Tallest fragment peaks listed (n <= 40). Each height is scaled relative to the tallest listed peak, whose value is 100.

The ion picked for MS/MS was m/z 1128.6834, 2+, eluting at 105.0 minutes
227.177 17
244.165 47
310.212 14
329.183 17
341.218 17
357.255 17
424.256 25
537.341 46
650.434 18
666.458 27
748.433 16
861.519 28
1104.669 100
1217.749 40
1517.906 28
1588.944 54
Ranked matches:
* LLAGVTIASGGVLPNINPVLLPK [strong, 90%]
PTMs: none
Calculated monoisotopic mass: 2255.3617 Da
Bonds covered: 8 of 22
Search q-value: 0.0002
Measured neutral mass: 2255.352 Da
Residues the ladder does not order: A3-I7, S9-V12, P14-N17, P18-L20, P22-K23
Fragment matches: y10 = 1104.67, y16 = 1588.94, y2 = 244.17, b6-H2O = 537.34, y11 = 1217.75, y15 = 1517.91, y6 = 666.46, int VLPN = 424.26, b7-H2O = 650.43, int LAGV = 341.22, b2 = 227.18, int AGVT = 329.18, y3 = 357.26, int VLP = 310.21

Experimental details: Taxonomy: Solanum lycopersicum. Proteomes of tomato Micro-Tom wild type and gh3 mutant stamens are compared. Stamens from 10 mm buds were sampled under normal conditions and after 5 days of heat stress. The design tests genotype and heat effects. Recorded for this sample: strain: Micro-Tom; material: stamens from 10 mm floral buds. Digestion was done with trypsin. Note that the instrument was Q Exactive.